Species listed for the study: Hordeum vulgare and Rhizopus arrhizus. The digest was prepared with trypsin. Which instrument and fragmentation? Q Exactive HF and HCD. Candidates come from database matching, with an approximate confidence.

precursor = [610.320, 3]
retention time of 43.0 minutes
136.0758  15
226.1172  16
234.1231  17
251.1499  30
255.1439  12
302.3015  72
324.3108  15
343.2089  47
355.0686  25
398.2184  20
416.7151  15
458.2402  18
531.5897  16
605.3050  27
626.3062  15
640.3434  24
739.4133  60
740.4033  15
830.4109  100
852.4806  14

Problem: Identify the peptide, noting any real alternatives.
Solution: IHFLEVIM[Oxidation]PQFDAPR [99%]

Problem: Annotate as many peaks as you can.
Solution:
  343.2089 y3
  458.2402 y4
  605.3050 y5
  830.4109 y7
  251.1499 b2
  398.2184 b3
  640.3434 b5
  739.4133 b6
  255.1439 y2-17
  226.1172 int PQ

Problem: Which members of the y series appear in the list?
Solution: y3, y4, y5 and y7.

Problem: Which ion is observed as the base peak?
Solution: Peak at m/z 830.4109, assigned y7: the last 7 residues (PQFDAPR), charge 1+.